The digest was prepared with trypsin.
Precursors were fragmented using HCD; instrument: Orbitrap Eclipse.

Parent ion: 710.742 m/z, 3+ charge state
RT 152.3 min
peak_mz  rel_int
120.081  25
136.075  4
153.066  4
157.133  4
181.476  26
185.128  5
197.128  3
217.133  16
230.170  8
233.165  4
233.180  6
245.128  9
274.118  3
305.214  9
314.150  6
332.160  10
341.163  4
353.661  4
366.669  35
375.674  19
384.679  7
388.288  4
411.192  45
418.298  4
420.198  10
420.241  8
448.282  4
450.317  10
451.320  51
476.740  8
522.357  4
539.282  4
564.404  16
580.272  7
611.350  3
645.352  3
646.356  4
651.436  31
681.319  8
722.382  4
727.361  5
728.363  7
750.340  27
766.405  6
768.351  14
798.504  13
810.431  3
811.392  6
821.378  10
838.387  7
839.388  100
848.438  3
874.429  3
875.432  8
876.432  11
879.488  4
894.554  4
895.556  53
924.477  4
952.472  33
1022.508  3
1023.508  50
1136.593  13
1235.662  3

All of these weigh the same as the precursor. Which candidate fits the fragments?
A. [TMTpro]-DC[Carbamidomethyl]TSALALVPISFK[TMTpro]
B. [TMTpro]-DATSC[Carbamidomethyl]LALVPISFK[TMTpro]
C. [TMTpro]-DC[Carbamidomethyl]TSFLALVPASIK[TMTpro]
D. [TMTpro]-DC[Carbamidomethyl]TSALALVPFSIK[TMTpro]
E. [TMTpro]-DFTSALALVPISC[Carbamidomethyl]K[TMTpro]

The answer is D, [TMTpro]-DC[Carbamidomethyl]TSALALVPFSIK[TMTpro].

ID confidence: high
Peaks accounted for:
839.388	b5
895.556	y5
451.320	y1
1023.508	b7
952.472	b6
651.436	y3
750.340	b4-H2O
120.081	imm. F
217.133	internal PF-CO
564.404	y2
768.351	b4
1136.593	b8
798.504	y4
821.378	b5-H2O
332.160	internal PFS
305.214	whole tag
245.128	internal PF
681.319	b3
420.241	b1
580.272	b2
811.392	a5
314.150	internal PFS-H2O
185.128	internal AL
924.477	a6
448.282	y5++
157.133	internal AL-CO
197.128	internal VP
1235.662	b9